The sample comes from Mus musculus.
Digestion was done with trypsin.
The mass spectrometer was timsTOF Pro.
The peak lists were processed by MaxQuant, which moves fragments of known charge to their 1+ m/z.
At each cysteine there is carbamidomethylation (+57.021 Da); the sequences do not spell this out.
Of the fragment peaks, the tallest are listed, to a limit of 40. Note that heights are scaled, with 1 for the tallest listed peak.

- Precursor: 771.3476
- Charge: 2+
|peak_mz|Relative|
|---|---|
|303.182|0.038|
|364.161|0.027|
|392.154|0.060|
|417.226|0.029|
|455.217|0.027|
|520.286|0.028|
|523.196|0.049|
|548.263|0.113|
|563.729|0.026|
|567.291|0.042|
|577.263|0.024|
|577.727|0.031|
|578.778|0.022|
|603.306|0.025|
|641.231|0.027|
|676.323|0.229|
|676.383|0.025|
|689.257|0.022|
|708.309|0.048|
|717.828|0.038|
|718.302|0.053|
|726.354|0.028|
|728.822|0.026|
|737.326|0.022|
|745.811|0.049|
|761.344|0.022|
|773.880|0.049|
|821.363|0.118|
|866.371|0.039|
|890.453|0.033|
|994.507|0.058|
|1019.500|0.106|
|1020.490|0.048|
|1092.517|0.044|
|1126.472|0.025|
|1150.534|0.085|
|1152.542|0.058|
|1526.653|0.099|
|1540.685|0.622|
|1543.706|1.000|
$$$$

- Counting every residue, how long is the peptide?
  Its length is 11 residues.

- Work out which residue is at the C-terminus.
  R, arginine.

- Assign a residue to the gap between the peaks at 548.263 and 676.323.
  The residue matching the gap of 128.060 is glutamine (Q), residue mass 128.059.

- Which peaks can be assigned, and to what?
  y2	303.182
a3	364.161
b3	392.154
y3	417.226
b4	523.196
y4	548.263
y5	676.323
b6	866.371
y6	890.453
y7	1019.500
y8	1150.534

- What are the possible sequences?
  NNYMEK(hib)QMNQR
Assignment confidence: 0.90